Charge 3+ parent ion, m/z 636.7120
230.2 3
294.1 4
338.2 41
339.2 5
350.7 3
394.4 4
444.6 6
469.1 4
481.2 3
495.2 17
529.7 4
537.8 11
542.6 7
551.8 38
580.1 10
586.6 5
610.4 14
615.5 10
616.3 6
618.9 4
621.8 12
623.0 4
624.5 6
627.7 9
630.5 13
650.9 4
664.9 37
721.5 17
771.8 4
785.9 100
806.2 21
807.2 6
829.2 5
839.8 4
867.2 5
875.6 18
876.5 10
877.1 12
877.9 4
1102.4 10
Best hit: [TMT6plex]-K[TMT6plex]LSTTLPEIEYR 0.99
PTMs: a TMT 6/10/11-plex tag on the N-terminus and a TMT 6/10/11-plex tag on K1
Molecular formula: C81[13C]8H148N18[15N]2O25
Monoisotopic mass: 1907.1134 Da
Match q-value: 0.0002
Protein's organism: Mus musculus
Neutral mass: 1907.114 Da
Order taken from the database: S3-T4, P7-E8
Ion assignments: b1^2 (294.1); y2 (338.2); b2^2 (350.7); b4^2 (444.6); b5^2 (495.2); b6^2 (551.8); y4 (580.1); prec-18^3 (630.5); b8^2 (664.9); b9^2 (721.5); b10^2 (785.9); y6 (806.2); y6 M+1 (807.2); b11^2 (867.2); b6 (1102.4)

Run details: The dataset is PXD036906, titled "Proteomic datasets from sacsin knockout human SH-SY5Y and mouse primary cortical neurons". The sample comes from Mus musculus. Digestion of the proteins employed trypsin. Note that fragmentation was by CID. Low-resolution MS/MS; allow 0.5 m/z on fragment masses.